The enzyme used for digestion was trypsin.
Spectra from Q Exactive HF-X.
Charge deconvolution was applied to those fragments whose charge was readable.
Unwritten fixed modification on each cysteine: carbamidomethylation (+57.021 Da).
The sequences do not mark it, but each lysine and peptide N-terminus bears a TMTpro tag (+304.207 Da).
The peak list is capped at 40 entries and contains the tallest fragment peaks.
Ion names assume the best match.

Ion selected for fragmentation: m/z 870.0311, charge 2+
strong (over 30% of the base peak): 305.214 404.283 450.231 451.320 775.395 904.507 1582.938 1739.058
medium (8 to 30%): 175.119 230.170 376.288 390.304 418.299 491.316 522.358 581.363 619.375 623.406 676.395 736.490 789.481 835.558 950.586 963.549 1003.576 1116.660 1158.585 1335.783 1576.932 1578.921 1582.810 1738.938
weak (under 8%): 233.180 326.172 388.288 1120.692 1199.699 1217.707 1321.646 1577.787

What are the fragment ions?
y1 (451.320) | y2 (522.358) | y3 (623.406) | y4 (736.490) | y5 (835.558) | y6 (950.586) | y8 (1120.692) | y10 (1335.783) | b1 (404.283) | b2 (491.316) | b3 (619.375) | b4 (676.395) | b5 (789.481) | b6 (904.507) | b7 (1003.576) | b8 (1116.660) | b9 (1217.707) | b9-H2O (1199.699) | a1 (376.288) | precursor (1739.058) | cleaved tag (305.214)

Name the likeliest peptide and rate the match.
VSQGLDVLTAK (0.99)

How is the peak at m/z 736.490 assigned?
The ion y4 accounts for m/z 736.490: the last 4 residues (LTAK), charge 1+.

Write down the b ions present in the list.
b1, b2, b3, b4, b5, b6, b7, b8 and b9.

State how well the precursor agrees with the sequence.
The m/z calculates to 870.0316, so the error is -0.5 ppm.

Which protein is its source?
Vinculin (VCL, P18206), residues 356 to 366.